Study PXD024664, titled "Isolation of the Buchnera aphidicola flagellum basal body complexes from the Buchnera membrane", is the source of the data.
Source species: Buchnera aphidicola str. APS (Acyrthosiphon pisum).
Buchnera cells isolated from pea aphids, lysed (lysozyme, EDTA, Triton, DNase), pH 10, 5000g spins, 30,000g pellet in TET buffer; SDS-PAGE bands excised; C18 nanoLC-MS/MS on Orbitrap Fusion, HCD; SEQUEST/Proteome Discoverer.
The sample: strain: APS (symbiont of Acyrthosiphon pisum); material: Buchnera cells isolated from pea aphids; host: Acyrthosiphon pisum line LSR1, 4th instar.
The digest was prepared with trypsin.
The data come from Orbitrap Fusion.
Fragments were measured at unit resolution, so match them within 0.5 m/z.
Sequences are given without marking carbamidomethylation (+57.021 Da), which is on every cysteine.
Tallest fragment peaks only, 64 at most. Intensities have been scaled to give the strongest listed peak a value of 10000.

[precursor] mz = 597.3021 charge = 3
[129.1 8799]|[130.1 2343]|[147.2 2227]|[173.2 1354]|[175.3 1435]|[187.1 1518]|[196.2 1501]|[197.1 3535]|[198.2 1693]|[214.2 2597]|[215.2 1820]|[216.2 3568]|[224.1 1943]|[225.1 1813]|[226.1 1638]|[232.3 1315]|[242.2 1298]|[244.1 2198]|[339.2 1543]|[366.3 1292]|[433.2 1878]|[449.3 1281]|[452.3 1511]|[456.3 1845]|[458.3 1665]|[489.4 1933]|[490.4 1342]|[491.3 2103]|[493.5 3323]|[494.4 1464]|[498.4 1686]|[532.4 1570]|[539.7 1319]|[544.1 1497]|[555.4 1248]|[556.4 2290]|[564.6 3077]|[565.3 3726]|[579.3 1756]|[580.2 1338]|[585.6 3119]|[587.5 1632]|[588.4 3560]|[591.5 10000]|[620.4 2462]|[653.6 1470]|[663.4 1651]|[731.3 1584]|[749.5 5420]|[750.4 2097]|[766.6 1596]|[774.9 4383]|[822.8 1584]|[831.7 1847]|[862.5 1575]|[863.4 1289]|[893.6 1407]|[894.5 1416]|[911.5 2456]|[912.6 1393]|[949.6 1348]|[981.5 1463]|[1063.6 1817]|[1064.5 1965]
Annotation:
y1	147.2
y4	491.3
y5	620.4
y6	749.5
y7	862.5
y8	949.6
y9	1063.6
y9(2+)	532.4
y11(2+)	653.6
y13(2+)	774.9
y14(2+)	831.7
b2	242.2
b10(2+)	585.6
y1-H2O	129.1
y6-H2O	731.3
b2-H2O	224.1
b3-NH3	339.2
a2	214.2
b14(2+) or y14-H2O(2+)	822.8
parent-H2O(3+)	591.5
y6 13C	750.4
Leading candidate: QLNENKNSIEEESKK, probability 99%
Share of listed intensity explained: 43%; Bonds covered: 10 of 14; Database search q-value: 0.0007; Protein match: Chaperone protein DnaK (dnaK, O32464); Residues: 549-563; Precursor neutral mass: 1788.884 Da; Stretches of unproven order: N3-E4, N5-K6, E12-K14